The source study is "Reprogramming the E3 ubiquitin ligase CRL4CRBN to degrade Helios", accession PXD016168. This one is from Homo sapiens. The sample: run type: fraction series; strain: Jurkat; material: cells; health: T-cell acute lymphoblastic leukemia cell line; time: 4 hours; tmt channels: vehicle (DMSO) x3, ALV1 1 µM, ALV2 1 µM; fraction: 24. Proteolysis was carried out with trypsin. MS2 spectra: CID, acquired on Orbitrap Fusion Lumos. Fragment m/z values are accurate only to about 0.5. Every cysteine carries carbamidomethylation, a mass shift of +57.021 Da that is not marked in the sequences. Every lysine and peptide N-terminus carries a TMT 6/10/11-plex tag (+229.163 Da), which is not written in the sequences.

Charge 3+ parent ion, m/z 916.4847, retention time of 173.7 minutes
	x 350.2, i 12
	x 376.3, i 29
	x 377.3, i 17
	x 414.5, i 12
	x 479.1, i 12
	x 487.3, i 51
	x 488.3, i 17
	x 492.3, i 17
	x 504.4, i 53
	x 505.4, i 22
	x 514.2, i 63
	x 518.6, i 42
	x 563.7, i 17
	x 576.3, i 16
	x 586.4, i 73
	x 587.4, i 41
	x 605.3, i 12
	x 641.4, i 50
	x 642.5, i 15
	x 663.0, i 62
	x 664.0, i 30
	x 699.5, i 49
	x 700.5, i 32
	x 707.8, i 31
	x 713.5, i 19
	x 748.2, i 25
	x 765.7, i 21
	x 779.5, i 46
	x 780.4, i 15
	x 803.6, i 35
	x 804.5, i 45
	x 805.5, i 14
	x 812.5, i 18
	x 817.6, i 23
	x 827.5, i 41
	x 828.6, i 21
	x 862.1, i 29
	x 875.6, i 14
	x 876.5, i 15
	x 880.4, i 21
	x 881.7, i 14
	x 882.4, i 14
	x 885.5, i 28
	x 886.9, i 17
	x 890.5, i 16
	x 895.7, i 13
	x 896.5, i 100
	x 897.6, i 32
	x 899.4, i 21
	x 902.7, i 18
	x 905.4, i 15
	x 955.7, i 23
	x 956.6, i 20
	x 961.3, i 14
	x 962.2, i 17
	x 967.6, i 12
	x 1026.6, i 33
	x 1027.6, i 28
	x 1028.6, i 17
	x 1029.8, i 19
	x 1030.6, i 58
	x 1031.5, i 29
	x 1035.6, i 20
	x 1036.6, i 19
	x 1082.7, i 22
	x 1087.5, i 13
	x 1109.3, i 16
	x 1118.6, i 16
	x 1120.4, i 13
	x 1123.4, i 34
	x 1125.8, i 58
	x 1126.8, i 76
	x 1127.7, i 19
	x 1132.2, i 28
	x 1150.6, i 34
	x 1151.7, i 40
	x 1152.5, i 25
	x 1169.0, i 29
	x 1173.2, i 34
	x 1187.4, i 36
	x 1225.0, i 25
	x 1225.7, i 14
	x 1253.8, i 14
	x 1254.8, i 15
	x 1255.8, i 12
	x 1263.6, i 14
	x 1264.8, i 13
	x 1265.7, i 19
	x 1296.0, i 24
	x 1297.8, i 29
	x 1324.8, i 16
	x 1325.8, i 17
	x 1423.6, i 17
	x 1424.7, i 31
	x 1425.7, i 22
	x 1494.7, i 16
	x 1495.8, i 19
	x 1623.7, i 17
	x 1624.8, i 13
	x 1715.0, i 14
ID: ASVVLQQAVQACIDCAYHQK
Probability: 99%
Mods: only the fixed ones
Elemental formula: C113[13C]8H197N31[15N]2O35S2
Calculated mass: 2746.4300 Da
Explained intensity: 33%
Bonds covered: 17 of 19
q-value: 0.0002
Source protein: Polycomb protein SCMH1 (SCMH1, Q96GD3)
Taxon: Homo sapiens
Ion assignments:
376.3 → y1
487.3 → b3
488.3 → b3 13C
504.4 → y2
505.4 → y2 13C
586.4 → b4
641.4 → y3
642.5 → y3 13C
663.0 → b11 2+
699.5 → b5
748.2 → y10 2+
804.5 → y4
805.5 → y4 13C
827.5 → b6
828.6 → b6 13C
875.6 → y5
955.7 → b7
961.3 → y14 2+
1026.6 → b8
1035.6 → y6
1125.8 → b9
1150.6 → y7
1253.8 → b10
1263.6 → y8
1264.8 → y8 13C
1324.8 → b11
1423.6 → y9
1494.7 → y10